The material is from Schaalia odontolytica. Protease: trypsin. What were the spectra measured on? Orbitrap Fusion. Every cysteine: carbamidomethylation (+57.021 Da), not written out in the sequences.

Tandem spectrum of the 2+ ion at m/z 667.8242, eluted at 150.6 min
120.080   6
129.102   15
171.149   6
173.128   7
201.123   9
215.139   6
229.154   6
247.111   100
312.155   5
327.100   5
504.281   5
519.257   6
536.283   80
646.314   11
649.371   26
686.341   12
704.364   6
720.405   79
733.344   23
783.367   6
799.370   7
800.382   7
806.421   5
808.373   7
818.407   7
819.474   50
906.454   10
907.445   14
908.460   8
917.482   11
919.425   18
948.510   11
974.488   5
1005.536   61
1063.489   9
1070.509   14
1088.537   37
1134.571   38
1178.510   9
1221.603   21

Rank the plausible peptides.
EFKVEANVGNPM, 99%

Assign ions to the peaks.
120.080 imm. F; 247.111 y2; 504.281 b4; 686.341 b6-H2O; 704.364 b6; 800.382 b7-H2O; 818.407 b7; 917.482 b8; 974.488 b9; 1070.509 b10-H2O; 1088.537 b10

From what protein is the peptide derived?
Elongation factor G (fusA, A0A0V8RY34), residues 479 to 490.

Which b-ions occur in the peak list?
b4, b6, b7, b8, b9 and b10.